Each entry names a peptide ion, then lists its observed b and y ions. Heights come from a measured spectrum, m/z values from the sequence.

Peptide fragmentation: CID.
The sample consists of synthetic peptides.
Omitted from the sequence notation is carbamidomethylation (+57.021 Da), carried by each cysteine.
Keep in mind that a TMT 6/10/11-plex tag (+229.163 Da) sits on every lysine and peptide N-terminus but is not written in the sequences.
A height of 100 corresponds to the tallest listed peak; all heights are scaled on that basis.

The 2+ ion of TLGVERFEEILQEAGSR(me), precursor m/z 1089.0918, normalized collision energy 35
331.218 : 5 [b1]
333.188 : 2 [y3]
404.225 : 27 [y4]
444.302 : 9 [b2]
501.323 : 17 [b3]
508.772 : 2 [y9++]
533.268 : 3 [y5]
573.293 : 2 [y10++]
581.327 : 5 [b8++]
600.392 : 23 [b4]
645.848 : 15 [b9++]
661.326 : 7 [y6]
702.390 : 15 [b10++]
724.878 : 34 [y12++]
729.434 : 36 [b5]
758.932 : 15 [b11++]
774.410 : 14 [y7]
789.400 : 4 [y13++]
822.962 : 29 [b12++]
838.934 : 5 [y14++]
867.444 : 14 [y15++]
885.536 : 17 [b6]
887.495 : 100 [y8]
923.001 : 37 [b14++]
923.987 : 27 [y16++]
951.512 : 38 [b15++]
995.028 : 37 [b16++]
1016.537 : 51 [y9]
1032.604 : 12 [b7]
1145.580 : 15 [y10]
1161.646 : 46 [b8]
1290.689 : 51 [b9]
1292.648 : 36 [y11]
1403.773 : 15 [b10]
1448.749 : 11 [y12]
1516.857 : 19 [b11]
1577.792 : 1 [y13]
1644.916 : 13 [b12]
1733.882 : 1 [y15]
1773.958 : 30 [b13]
1844.996 : 4 [b14]
1846.966 : 3 [y16]
1902.017 : 3 [b15]
1989.049 : 11 [b16]

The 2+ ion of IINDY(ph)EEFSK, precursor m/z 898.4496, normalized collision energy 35
343.254 : 43 [b1]
376.276 : 23 [y1]
456.338 : 39 [b2]
463.308 : 22 [y2]
570.381 : 19 [b3]
610.376 : 33 [y3]
613.763 : 4 [y7++]
670.784 : 1 [y8++]
685.408 : 100 [b4]
727.326 : 3 [y9++]
739.419 : 21 [y4]
868.461 : 16 [y5]
928.438 : 5 [b5]
1057.480 : 15 [b6]
1111.491 : 74 [y6]
1186.523 : 26 [b7]
1226.518 : 22 [y7]
1333.591 : 18 [b8]
1340.561 : 44 [y8]
1420.624 : 4 [b9]
1453.645 : 44 [y9]

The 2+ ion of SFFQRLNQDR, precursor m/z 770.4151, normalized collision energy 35
317.202 : 1 [b1]
418.204 : 2 [y3]
532.247 : 2 [y4]
611.339 : 2 [b3]
612.318 : 4 [y9++]
625.846 : 2 [b8++]
645.331 : 4 [y5]
683.359 : 100 [b9++]
739.398 : 9 [b4]
895.499 : 3 [b5]
1008.583 : 2 [b6]
1122.626 : 2 [b7]
1250.684 : 2 [b8]
1365.711 : 70 [b9]

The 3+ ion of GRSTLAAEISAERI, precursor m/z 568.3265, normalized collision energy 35
222.150 : 3 [b2++]
265.666 : 3 [b3++]
287.192 : 2 [b1]
288.203 : 13 [y2]
316.190 : 3 [b4++]
344.703 : 1 [y6++]
372.732 : 5 [b5++]
408.250 : 14 [b6++]
409.224 : 4 [y7++]
417.246 : 4 [y3]
443.293 : 12 [b2]
444.743 : 13 [y8++]
488.283 : 11 [y4]
508.290 : 100 [b8++]
530.325 : 11 [b3]
536.803 : 6 [y10++]
575.315 : 25 [y5]
587.327 : 1 [y11++]
608.348 : 31 [b10++]
631.372 : 2 [b4]
643.867 : 22 [b11++]
688.399 : 29 [y6]
708.894 : 63 [y13++]
744.457 : 2 [b5]
786.439 : 2 [b13++]
815.494 : 3 [b6]
817.441 : 11 [y7]
886.531 : 3 [b7]
888.479 : 10 [y8]
959.516 : 5 [y9]
1015.573 : 6 [b8]
1072.600 : 1 [y10]

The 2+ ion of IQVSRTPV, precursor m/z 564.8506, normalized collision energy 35
215.139 : 26 [y2]
316.187 : 11 [y3]
343.254 : 37 [b1]
393.727 : 6 [y7++]
407.261 : 100 [b5++]
457.785 : 69 [b6++]
471.313 : 34 [b2]
472.288 : 11 [y4]
506.311 : 31 [b7++]
559.320 : 11 [y5]
570.381 : 17 [b3]
657.413 : 14 [b4]
658.388 : 23 [y6]
786.447 : 71 [y7]
813.514 : 11 [b5]
914.562 : 6 [b6]

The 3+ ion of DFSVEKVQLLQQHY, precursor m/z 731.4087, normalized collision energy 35
319.140 : 9 [y2]
345.197 : 3 [b1]
447.199 : 1 [y3]
492.266 : 2 [b2]
575.257 : 2 [y4]
579.298 : 2 [b3]
582.837 : 16 [b6++]
632.371 : 18 [b7++]
678.366 : 3 [b4]
688.341 : 5 [y5]
693.409 : 4 [y9++]
696.400 : 47 [b8++]
752.942 : 58 [b9++]
801.425 : 5 [y6]
807.409 : 5 [b5]
809.484 : 62 [b10++]
850.980 : 2 [y12++]
873.514 : 72 [b11++]
924.514 : 6 [y13++]
929.484 : 8 [y7]
937.543 : 100 [b12++]
1028.552 : 1 [y8]
1263.735 : 2 [b7]

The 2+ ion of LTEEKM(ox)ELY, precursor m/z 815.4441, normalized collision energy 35
343.254 : 13 [b1]
444.302 : 5 [b2]
529.276 : 1 [y6++]
530.326 : 14 [b5++]
571.243 : 1 [y4]
573.345 : 19 [b3]
603.844 : 10 [b6++]
668.365 : 75 [b7++]
702.387 : 29 [b4]
724.907 : 100 [b8++]
928.501 : 11 [y5]
1057.544 : 11 [y6]
1059.645 : 4 [b5]
1186.586 : 5 [y7]
1206.680 : 1 [b6]
1287.634 : 15 [y8]

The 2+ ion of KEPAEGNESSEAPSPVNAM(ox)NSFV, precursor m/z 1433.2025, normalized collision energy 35
587.428 : 14 [b1]
613.265 : 1 [y5]
716.471 : 34 [b2]
798.345 : 4 [y7]
808.912 : 4 [b11++]
813.523 : 2 [b3]
844.431 : 8 [b12++]
884.561 : 11 [b4]
897.413 : 2 [y8]
936.473 : 10 [b14++]
994.466 : 19 [y9]
1013.603 : 33 [b5]
1034.534 : 18 [b16++]
1070.625 : 5 [b6]
1081.498 : 3 [y10]
1091.555 : 22 [b17++]
1127.074 : 28 [b18++]
1178.551 : 40 [y11]
1184.668 : 16 [b7]
1200.591 : 11 [b19++]
1249.588 : 27 [y12]
1257.613 : 15 [b20++]
1301.129 : 15 [b21++]
1313.710 : 28 [b8]
1374.663 : 20 [b22++]
1378.631 : 3 [y13]
1400.742 : 49 [b9]
1465.663 : 1 [y14]
1487.774 : 9 [b10]
1552.695 : 3 [y15]
1616.817 : 56 [b11]
1687.854 : 100 [b12]
1784.907 : 3 [b13]
1852.802 : 3 [y18]
1871.939 : 28 [b14]

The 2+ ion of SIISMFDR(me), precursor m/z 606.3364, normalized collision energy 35
189.135 : 22 [y1]
304.162 : 1 [y2]
317.202 : 14 [b1]
430.286 : 18 [b2]
451.230 : 2 [y3]
543.370 : 22 [b3]
582.270 : 5 [y4]
630.402 : 17 [b4]
669.302 : 17 [y5]
761.443 : 20 [b5]
782.387 : 24 [y6]
895.471 : 19 [y7]
908.511 : 15 [b6]
1023.538 : 100 [b7]

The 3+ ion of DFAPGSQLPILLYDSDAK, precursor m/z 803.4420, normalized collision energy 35
325.190 : 1 [y4++]
345.197 : 3 [b1]
376.276 : 53 [y1]
447.313 : 49 [y2]
464.235 : 3 [y6++]
492.266 : 9 [b2]
520.777 : 3 [y7++]
562.340 : 37 [y3]
563.303 : 100 [b3]
577.319 : 5 [y8++]
649.372 : 35 [y4]
660.355 : 1 [b4]
682.387 : 19 [y10++]
717.377 : 5 [b5]
738.929 : 5 [y11++]
764.399 : 57 [y5]
927.462 : 70 [y6]
932.468 : 20 [b7]
1040.546 : 19 [y7]
1045.552 : 76 [b8]
1153.630 : 5 [y8]
1255.688 : 13 [b10]
1363.767 : 8 [y10]
1368.772 : 10 [b11]
1481.857 : 8 [b12]

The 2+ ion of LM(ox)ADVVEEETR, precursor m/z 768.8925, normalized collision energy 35
276.167 : 44 [y2]
343.254 : 26 [b1]
405.209 : 10 [y3]
431.219 : 8 [y7++]
490.290 : 13 [b2]
534.252 : 38 [y4]
561.327 : 15 [b3]
597.769 : 5 [y10++]
663.294 : 15 [y5]
676.354 : 69 [b4]
762.363 : 41 [y6]
775.422 : 18 [b5]
861.431 : 100 [y7]
874.491 : 26 [b6]
976.458 : 18 [y8]
1003.533 : 36 [b7]
1047.495 : 13 [y9]
1132.576 : 26 [b8]
1194.531 : 18 [y10]
1261.618 : 54 [b9]
1362.666 : 18 [b10]

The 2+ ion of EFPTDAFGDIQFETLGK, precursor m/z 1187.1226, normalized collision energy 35
359.213 : 13 [b1]
376.276 : 14 [y1]
433.297 : 13 [y2]
506.281 : 33 [b2]
546.381 : 8 [y3]
582.845 : 1 [y8++]
603.334 : 5 [b3]
647.429 : 14 [y4]
704.382 : 8 [b4]
742.403 : 2 [y11++]
776.472 : 12 [y5]
819.409 : 100 [b5]
835.435 : 3 [y13++]
885.959 : 2 [y14++]
890.446 : 13 [b6]
923.540 : 25 [y6]
934.486 : 6 [y15++]
1008.020 : 12 [y16++]
1037.514 : 14 [b7]
1051.599 : 20 [y7]
1094.536 : 7 [b8]
1164.683 : 48 [y8]
1209.562 : 43 [b9]
1279.710 : 6 [y9]
1322.647 : 8 [b10]
1336.731 : 24 [y10]
1450.705 : 7 [b11]
1483.799 : 12 [y11]
1554.837 : 65 [y12]
1597.774 : 4 [b12]
1669.864 : 3 [y13]
1726.816 : 7 [b13]
1770.911 : 2 [y14]
1827.864 : 2 [b14]
1867.964 : 23 [y15]
1940.948 : 6 [b15]
1997.969 : 5 [b16]